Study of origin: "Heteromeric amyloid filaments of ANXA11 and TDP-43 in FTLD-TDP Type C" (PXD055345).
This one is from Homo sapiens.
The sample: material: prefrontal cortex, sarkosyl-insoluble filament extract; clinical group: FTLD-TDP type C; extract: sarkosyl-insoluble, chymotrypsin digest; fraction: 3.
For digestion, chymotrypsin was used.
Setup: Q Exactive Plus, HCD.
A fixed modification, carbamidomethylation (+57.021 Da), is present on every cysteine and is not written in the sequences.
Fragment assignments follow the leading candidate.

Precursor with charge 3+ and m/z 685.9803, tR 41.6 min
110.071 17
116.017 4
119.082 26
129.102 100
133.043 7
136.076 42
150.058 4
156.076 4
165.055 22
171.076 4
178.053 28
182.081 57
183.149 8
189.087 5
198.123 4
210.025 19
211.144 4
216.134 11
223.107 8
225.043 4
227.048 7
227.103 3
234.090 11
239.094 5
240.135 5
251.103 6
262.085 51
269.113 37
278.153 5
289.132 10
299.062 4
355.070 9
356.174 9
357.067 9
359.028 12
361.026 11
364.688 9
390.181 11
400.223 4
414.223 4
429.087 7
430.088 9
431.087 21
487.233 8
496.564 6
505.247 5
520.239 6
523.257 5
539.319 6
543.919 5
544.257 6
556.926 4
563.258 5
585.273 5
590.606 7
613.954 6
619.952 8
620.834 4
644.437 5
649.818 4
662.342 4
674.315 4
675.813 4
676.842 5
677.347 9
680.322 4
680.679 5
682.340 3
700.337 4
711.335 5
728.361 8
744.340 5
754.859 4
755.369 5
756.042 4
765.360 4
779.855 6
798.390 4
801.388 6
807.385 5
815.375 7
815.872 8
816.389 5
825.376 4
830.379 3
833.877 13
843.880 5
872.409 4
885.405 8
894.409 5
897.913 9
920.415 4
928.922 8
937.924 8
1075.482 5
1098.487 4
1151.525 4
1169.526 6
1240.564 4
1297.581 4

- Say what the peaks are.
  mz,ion
110.07,immonium H
133.04,immonium C(cam)
136.08,immonium Y
182.08,y1
234.09,a2
251.10,y2-18
262.09,b2
269.11,y2
390.18,b3
487.23,b4
539.32,internal PIAEK
675.81,b11^2
744.34,b12^2
779.86,b13^2
815.38,b14^2
815.87,b14^2 M+1
825.38,y15-17^2
833.88,y15^2
843.88,b15^2
885.41,b16-18^2
894.41,b16^2
897.91,y16^2
928.92,b17-18^2
937.92,b17^2

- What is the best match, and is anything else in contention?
  TCKPIAEKCFDHAAGTSY
Assignment confidence: 0.99

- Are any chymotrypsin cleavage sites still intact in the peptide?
  No cut occurred after F10, so the count is 1.

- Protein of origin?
  Fibronectin (FN1, P02751), residues 178 to 195.

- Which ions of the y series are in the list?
  y1, y2, y15 and y16.

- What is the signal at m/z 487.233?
  Peak at m/z 487.233, assigned b4: the first 4 residues (TCKP), charge 1+.